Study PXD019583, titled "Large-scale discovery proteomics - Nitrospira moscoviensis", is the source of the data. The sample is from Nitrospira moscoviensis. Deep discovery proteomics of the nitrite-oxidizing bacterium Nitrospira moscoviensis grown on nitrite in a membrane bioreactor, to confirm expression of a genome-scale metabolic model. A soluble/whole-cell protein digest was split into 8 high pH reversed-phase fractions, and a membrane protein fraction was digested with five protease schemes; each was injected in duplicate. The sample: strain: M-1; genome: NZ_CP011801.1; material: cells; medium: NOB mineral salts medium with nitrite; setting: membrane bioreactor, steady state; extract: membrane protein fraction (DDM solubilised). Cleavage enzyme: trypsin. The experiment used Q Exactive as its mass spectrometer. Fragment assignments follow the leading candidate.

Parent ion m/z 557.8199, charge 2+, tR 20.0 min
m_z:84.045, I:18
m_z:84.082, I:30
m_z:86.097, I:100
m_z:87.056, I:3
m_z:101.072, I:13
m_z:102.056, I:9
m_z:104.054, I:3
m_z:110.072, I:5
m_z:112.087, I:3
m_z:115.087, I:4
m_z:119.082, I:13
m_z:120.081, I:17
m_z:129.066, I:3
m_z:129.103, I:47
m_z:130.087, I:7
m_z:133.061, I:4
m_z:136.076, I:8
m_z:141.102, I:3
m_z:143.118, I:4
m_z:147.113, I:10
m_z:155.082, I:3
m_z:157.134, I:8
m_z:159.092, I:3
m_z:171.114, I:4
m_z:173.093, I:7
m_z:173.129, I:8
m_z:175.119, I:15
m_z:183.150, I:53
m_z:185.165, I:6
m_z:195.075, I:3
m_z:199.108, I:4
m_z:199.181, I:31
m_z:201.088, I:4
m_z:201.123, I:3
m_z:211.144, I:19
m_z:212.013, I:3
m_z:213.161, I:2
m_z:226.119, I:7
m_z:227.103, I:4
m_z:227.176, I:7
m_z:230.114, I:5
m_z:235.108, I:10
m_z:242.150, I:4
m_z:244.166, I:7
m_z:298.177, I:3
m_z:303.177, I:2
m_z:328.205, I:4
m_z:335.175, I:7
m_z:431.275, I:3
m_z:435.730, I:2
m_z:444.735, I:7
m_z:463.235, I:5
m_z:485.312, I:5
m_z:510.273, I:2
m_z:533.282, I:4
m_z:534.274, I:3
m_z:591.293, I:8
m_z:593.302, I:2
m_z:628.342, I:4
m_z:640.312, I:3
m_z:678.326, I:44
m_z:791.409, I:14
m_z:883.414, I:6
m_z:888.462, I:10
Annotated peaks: 86.097 = L/I immonium | 129.103 = y1-H2O | 678.326 = y8 | 199.181 = a2 | 84.082 = K-NH3 immonium | 791.409 = y9 | 888.462 = y10 | 147.113 = y1 | 591.293 = y7 | 227.176 = b2 | 444.735 = y10++ | 335.175 = y3 | 130.087 = y1-NH3 | 463.235 = y5 | 298.177 = int. PLS | 534.274 = y6 | 104.054 = M immonium | 435.730 = y10-H2O++
Possible sequences:
#1 LLPLSGAGAGMK (0.99)
Calculated mass: 1113.6216 Da
Precursor mass error: +3.3 ppm
Matched intensity: 51%
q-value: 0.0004
Protein: Plastocyanin-like domain-containing protein (NITMOv2_3660, A0A0K2GHG0)
Protein's organism: Nitrospira moscoviensis
Observed mass: 1113.625 Da
Order taken from the database: G8-A9, G10-M11